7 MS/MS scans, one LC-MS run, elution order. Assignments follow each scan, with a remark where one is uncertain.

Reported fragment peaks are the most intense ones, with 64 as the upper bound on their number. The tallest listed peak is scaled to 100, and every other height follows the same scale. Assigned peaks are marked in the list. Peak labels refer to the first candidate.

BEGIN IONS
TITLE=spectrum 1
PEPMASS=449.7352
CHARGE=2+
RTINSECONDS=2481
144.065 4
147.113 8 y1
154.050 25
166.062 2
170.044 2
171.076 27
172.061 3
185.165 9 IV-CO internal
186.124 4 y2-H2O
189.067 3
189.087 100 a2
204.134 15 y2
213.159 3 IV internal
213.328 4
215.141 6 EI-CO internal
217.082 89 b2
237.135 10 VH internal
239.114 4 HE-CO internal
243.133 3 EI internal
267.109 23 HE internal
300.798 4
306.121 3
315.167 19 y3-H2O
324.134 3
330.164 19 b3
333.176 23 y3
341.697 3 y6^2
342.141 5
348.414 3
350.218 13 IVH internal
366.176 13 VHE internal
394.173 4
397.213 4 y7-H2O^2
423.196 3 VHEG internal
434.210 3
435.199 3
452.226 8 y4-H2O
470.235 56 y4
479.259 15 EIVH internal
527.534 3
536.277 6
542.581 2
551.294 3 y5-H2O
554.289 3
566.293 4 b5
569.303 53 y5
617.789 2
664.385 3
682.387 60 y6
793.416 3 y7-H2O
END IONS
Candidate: SEIVHEGK
How sure: firm

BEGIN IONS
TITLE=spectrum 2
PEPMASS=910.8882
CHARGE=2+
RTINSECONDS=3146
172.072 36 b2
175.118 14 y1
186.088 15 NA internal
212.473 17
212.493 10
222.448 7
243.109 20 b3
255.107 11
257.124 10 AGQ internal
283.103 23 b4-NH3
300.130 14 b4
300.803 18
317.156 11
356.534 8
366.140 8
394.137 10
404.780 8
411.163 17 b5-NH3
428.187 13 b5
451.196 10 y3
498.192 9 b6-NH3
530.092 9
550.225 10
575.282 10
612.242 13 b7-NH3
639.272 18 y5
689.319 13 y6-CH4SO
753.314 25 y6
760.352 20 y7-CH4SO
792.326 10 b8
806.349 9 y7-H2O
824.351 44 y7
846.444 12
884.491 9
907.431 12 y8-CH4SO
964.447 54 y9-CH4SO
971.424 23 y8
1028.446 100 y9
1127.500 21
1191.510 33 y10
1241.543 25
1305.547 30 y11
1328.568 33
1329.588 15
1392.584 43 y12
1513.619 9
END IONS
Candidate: GNAGQSNYGFANSTM[Oxidation]ER picked at isotope +1
How sure: firm

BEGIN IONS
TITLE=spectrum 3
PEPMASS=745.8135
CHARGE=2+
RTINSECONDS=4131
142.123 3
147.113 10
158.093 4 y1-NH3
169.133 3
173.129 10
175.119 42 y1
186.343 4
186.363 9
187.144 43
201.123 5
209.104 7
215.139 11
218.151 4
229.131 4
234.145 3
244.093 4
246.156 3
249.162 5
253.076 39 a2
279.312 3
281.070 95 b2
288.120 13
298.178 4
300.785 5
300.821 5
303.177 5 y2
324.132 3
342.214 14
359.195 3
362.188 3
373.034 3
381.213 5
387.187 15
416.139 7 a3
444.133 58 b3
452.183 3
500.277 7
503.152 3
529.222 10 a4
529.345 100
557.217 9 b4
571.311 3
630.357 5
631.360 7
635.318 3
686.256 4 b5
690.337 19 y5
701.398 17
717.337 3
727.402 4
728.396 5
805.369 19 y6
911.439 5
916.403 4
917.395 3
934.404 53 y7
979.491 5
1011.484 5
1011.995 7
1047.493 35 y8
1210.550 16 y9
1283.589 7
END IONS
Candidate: C[Pyro-carbamidomethyl]HYIEDNC[Carbamidomethyl]LQR
How sure: fair

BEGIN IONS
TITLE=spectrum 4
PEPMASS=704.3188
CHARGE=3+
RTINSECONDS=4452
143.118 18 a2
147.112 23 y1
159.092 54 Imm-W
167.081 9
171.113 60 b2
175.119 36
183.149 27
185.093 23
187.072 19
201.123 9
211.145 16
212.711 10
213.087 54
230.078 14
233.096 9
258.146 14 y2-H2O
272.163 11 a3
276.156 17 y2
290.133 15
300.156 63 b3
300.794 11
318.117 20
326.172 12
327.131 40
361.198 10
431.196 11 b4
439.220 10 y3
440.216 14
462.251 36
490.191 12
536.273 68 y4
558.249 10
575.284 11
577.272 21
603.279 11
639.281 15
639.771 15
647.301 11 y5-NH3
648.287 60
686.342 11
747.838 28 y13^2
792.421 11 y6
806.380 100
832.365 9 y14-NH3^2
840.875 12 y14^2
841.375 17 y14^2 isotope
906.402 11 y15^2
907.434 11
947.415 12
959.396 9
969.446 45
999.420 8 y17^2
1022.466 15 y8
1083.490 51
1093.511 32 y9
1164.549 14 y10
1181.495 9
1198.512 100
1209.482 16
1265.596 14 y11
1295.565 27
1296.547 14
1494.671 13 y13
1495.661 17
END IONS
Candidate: LGEMWN[Deamidated]NTAADDKQPYEK
How sure: tentative
Also possible: LGEMWNN[Deamidated]TAADDKQPYEK (tentative)

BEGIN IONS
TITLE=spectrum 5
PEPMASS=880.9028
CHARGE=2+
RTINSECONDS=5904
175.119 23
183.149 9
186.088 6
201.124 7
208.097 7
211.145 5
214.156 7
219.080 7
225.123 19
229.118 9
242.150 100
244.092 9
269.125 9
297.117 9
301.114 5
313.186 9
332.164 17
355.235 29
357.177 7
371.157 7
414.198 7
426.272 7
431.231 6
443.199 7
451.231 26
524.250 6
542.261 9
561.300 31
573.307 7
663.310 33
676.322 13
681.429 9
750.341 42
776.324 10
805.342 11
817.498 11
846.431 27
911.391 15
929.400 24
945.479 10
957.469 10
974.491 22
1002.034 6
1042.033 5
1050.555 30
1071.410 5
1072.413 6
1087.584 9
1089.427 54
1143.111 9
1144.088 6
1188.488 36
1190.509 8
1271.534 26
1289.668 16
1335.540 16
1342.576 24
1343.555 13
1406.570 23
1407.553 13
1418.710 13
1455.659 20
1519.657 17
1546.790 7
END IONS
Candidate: none found

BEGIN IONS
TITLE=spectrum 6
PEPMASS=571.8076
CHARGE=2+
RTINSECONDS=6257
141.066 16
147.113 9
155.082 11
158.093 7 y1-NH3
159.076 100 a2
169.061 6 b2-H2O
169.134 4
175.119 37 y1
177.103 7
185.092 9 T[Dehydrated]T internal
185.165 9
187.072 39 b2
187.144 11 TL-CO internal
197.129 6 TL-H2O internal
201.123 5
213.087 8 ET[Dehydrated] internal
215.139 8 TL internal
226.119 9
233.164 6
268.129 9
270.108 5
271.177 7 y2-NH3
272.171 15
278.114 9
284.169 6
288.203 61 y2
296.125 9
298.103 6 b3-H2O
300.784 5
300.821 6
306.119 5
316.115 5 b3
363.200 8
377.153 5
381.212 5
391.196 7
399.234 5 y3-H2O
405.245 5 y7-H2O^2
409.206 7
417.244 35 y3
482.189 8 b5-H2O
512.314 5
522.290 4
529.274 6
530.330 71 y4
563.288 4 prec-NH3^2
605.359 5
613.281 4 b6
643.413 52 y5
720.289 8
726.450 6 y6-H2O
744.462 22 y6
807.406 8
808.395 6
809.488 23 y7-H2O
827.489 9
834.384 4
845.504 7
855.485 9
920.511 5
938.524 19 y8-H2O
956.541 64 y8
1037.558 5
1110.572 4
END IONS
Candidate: DAET[Dehydrated]TLLELR
How sure: fair
Also possible: DAE[Dehydrated]TTLLELR (speculative)

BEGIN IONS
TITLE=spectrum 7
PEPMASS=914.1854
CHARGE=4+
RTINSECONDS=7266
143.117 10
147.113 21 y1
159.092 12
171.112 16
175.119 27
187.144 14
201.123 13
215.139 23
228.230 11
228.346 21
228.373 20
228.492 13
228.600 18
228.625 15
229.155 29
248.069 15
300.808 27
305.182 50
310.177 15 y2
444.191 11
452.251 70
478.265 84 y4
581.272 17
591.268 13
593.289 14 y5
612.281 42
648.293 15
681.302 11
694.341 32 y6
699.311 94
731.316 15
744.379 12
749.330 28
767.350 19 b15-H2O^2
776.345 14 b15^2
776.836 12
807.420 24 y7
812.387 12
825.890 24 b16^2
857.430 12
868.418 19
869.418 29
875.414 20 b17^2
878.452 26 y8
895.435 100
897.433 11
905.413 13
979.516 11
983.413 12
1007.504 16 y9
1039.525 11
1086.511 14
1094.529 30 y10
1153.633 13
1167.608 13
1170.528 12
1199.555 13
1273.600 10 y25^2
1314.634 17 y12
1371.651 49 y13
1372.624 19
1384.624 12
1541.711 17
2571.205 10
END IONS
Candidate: M[Oxidation]KGYSFGHPSSVAGEVVFN[Deamidated]TGLGGYSEALTDPAYK
How sure: tentative
Also possible: M[Oxidation]KGYSFGHPSSVAGEVVFNTGLGGYSEALTDPAYK picked at isotope +1 (tentative)

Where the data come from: Species sampled: Rattus norvegicus. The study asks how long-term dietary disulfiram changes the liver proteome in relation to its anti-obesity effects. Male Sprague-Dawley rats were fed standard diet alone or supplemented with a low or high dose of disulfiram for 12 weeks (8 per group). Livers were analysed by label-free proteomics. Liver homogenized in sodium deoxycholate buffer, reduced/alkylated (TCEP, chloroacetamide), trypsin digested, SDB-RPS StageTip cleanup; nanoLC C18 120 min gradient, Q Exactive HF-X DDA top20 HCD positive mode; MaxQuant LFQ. Sample details: strain: Sprague-Dawley; material: liver; treatment: none (standard diet alone); dose: 0 mg/kg body weight; medium: standard diet; time: 12 weeks. The protease here was trypsin. Method used for fragmentation: HCD.